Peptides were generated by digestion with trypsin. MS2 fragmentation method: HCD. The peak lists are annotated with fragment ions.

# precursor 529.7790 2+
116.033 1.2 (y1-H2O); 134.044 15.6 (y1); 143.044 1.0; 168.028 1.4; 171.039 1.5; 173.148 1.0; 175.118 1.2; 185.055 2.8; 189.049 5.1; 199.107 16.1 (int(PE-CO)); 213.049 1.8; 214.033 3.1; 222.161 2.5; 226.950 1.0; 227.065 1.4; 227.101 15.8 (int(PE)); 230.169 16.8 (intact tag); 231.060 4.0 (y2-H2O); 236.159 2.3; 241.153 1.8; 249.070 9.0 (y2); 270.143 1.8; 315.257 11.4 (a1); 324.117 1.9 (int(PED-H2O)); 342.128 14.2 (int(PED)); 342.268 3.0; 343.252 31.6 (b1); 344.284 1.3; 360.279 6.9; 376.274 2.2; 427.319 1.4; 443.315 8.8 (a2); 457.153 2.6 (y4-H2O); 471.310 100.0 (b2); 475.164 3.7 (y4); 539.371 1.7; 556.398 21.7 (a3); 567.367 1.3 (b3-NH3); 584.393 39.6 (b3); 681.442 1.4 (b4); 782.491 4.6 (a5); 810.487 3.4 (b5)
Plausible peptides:
1) [TMT6plex]-IQLPEDD [99%]
Modified residues: a TMT 6/10/11-plex tag on the N-terminus; Molecular formula: C43[13C]4H76N9[15N]O17; Theoretical neutral mass: 1057.5494 Da; Matched intensity: 88%; Bonds covered: 6 of 6; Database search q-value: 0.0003; Measured neutral mass: 1057.543 Da; Order taken from the database: none